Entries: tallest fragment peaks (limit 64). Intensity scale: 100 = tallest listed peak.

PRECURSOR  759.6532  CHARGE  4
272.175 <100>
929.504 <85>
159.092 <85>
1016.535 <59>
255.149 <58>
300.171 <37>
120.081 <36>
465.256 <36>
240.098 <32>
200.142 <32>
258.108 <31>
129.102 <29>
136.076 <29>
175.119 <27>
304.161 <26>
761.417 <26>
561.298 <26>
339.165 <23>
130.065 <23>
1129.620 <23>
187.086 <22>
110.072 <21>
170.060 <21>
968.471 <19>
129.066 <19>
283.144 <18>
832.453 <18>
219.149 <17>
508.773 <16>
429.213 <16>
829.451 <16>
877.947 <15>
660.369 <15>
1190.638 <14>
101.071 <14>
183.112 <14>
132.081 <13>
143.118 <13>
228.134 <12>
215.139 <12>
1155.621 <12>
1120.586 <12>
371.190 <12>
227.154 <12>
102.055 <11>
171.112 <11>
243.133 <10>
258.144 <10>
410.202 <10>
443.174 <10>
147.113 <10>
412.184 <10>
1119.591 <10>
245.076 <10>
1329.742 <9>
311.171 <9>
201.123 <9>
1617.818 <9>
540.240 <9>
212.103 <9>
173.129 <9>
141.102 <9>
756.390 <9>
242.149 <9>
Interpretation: WLEQVAATGVLLHC(cam)QSLLSPATVKEER
How sure: 99%
Formula: C134H219N37O41S
Calculated monoisotopic mass: 3034.5910 Da
Precursor mass error: -2.4 ppm
Taxon: Homo sapiens
Order not shown by the fragments: W1-L2, Q4-V5, T8-L12, C14-Q15, S16-L17, K24-E25
Fragment ions: 272.175 [a_2]; 929.504 [y_8]; 159.092 [W immonium]; 1016.535 [y_9]; 300.171 [b_2]; 465.256 [y_8^2]; 240.098 [int EQ-H2O]; 258.108 [int EQ]; 175.119 [y_1]; 304.161 [y_2]; 761.417 [y_6]; 561.298 [y_4]; 1129.620 [y_10]; 110.072 [H immonium]; 832.453 [y_7]; 508.773 [y_9^2]; 429.213 [b_3]; 877.947 [y_15^2]; 660.369 [y_5]; 1190.638 [y_22^2]; 101.071 [Q immonium]; 183.112 [int SL-H2O]; 143.118 [int VA-CO]; 228.134 [int QV]; 215.139 [int LE-CO]; 371.190 [int LEQ]; 102.055 [E immonium]; 171.112 [int VA]; 243.133 [int LE]; 258.144 [int KE]; 1119.591 [y_20^2]; 1329.742 [y_12]; 201.123 [int SL]; 1617.818 [y_14]; 540.240 [b_4-NH3]; 173.129 [int SL-CO]; 242.149 [int VAA]

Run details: Origin (species): Homo sapiens. Experimental condition: strain: ZR-75-1; material: cultured breast cancer cells; health: breast carcinoma cell line; method: label-free LC-MS/MS, Q Exactive. Proteins were subjected to digestion with trypsin. Fragmentation was carried out by HCD.